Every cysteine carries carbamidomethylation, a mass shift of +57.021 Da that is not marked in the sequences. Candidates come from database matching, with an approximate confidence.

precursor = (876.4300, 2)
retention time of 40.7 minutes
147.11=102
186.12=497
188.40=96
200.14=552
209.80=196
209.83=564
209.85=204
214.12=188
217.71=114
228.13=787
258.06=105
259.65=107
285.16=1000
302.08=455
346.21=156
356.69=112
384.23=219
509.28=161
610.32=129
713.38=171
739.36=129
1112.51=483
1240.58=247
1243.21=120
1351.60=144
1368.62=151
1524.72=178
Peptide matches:
1) NIGVQQGSTQETYAQK, very high
Mods: none
Chemical formula: C73H118N22O28
Error: -1.8 ppm
Source protein: Glutamate ABC transporter substrate-binding protein (BSQ49_12320, A0A3Q8CYI4)
Location: 155-170
Species: Liquorilactobacillus hordei
Peak assignments: 147.11: y1+, 200.14: a2+, 228.13: b2+, 285.16: b3+, 346.21: y3+, 384.23: b4+, 509.28: y4+, 610.32: y5+, 739.36: y6+, 1112.51: y10+, 1240.58: y11+, 1351.60: y12-NH3+, 1368.62: y12+, 1524.72: y14+

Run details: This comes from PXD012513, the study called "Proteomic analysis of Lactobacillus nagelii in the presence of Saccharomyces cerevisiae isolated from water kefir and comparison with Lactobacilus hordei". Conditions of this sample: organism: Liquorilactobacillus hordei; strain: TMW 1.1822; material: whole culture cells; treatment: none (single culture); time: 10 hour; medium: water kefir medium. The peptides result from digestion with trypsin. Instrument: Q Exactive HF; fragmentation: HCD.